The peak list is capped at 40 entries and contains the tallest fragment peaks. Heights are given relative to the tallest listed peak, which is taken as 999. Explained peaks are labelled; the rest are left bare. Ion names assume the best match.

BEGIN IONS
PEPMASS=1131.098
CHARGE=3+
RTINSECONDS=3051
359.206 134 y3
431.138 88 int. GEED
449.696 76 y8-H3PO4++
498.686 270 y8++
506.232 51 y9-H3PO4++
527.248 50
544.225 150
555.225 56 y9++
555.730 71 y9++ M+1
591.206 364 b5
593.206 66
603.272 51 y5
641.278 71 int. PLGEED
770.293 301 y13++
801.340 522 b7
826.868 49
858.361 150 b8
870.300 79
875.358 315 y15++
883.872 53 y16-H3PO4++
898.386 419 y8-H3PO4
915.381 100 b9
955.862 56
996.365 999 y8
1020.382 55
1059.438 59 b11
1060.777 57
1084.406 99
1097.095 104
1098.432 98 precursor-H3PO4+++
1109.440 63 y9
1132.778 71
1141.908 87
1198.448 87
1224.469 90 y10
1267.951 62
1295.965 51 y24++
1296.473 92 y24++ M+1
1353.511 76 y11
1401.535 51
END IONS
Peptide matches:
- MQEDSPLGGGSS[Phospho]GEDDPLGEEDLPS[Phospho]EEDSPR (0.65)
- MQEDSPLGGGS[Phospho]SGEDDPLGEEDLPS[Phospho]EEDSPR (0.20)
- anything else (0.15)
Source protein: Carbonic anhydrase 9 (CA9, Q16790); Residues: 43-73

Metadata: Source organism: Homo sapiens. Protein digestion was performed with trypsin. Instrument = autoflex.